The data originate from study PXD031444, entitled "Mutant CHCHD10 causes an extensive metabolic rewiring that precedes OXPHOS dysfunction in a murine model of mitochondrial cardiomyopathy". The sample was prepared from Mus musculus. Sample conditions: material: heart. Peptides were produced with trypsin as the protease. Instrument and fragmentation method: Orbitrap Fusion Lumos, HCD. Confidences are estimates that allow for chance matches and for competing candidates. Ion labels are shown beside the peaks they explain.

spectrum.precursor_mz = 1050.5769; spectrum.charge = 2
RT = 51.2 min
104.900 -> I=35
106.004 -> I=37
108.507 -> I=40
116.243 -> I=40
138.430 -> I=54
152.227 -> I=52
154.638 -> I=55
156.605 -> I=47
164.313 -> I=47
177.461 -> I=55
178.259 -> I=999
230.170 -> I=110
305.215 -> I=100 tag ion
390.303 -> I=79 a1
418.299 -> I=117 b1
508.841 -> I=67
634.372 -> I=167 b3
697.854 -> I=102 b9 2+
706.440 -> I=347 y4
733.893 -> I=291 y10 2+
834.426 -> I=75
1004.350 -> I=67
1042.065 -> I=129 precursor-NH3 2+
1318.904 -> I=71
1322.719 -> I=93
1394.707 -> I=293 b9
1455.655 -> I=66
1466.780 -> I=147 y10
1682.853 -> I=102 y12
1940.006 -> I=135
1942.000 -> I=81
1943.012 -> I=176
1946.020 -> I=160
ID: [+304.2071]-LTDC[+57.0215]VVMRDPASK[+304.2071] (prob. 0.90)
Molecular formula: C77[13C]14H156N20[15N]4O27S2
Error: +1.3 ppm
Explained intensity: 42%
Bond coverage: 3 of 12
From protein: Heterogeneous nuclear ribonucleoproteins A2/B1 (Hnrnpa2b1, O88569)
Protein positions: 47-59
Order not shown by the fragments: T2-D3, C4-D9, P10-K13